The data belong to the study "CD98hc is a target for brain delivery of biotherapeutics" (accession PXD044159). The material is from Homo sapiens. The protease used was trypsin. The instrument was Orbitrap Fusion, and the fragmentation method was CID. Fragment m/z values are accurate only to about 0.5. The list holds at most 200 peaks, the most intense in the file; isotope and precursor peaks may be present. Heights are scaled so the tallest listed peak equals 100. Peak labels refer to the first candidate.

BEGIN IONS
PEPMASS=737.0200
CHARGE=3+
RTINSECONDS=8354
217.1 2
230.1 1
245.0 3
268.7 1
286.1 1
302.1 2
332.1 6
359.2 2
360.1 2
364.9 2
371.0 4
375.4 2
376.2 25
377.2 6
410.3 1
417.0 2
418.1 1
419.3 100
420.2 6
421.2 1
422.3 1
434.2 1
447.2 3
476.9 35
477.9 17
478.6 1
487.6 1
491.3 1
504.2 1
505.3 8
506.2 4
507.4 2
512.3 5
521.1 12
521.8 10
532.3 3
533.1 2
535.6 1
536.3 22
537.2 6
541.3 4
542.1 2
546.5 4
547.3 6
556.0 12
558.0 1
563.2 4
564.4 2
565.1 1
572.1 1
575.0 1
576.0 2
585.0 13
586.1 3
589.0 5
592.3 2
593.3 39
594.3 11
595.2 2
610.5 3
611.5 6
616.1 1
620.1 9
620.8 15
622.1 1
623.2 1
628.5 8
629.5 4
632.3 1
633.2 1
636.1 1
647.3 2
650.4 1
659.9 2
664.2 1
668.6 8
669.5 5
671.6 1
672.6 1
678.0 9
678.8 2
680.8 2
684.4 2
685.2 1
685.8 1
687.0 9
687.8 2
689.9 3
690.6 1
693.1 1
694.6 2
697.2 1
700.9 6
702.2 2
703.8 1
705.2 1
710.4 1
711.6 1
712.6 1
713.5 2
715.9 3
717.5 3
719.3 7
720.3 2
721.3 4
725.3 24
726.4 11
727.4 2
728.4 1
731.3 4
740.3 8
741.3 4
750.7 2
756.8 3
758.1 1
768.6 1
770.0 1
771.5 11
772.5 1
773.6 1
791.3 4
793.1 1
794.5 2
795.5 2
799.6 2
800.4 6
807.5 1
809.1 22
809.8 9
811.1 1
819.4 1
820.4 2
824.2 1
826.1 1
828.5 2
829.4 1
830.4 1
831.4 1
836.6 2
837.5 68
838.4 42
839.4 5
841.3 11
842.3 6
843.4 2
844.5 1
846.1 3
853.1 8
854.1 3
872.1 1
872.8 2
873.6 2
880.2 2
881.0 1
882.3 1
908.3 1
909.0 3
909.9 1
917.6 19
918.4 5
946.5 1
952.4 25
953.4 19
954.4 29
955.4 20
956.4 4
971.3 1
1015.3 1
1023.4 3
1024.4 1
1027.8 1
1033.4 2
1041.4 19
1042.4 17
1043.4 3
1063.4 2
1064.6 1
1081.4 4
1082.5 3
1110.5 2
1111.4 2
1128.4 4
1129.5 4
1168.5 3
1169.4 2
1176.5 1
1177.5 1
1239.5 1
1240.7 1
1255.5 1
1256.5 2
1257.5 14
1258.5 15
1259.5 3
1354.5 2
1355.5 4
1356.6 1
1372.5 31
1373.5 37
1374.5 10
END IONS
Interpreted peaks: 376.2 [y1], 377.2 [y1 13C], 419.3 [y5(2+)], 476.9 [y6(2+)], 521.1 [b7(2+)], 536.3 [y2], 537.2 [y2 13C], 541.3 [y7(2+)], 556.0 [b8-H2O(2+)], 563.2 [b3], 564.4 [b3 13C], 585.0 [y8(2+)], 593.3 [y3], 594.3 [y3 13C], 687.0 [b10(2+)], 740.3 [y4], 741.3 [y4 13C], 809.1 [b12(2+)], 837.5 [b13(2+) or y5], 841.3 [b5], 842.3 [b5 13C], 917.6 [b14(2+)], 952.4 [y6], 953.4 [y6 13C], 954.4 [b6], 955.4 [b6 13C], 1041.4 [b7], 1081.4 [y7], 1082.5 [y7 13C], 1128.4 [b8], 1129.5 [b8 13C], 1168.5 [y8], 1169.4 [y8 13C], 1257.5 [b9], 1372.5 [b10]
Leading candidate: [TMT6plex]-EGFYDLSSEDPFGC[Carbamidomethyl]K[TMT6plex]
Chance of being right: 99%
PTMs: a TMT 6/10/11-plex tag on the N-terminus, carbamidomethylation on C14 and a TMT 6/10/11-plex tag on K15
Formula: C93[13C]8H147N19[15N]2O32S
Matched intensity: 52%
Backbone bonds with an ion: 11 of 14
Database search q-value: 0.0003
Protein: Laminin subunit beta-1 (LAMB1, P07942)
Order not shown by the fragments: E1-F3, Y4-D5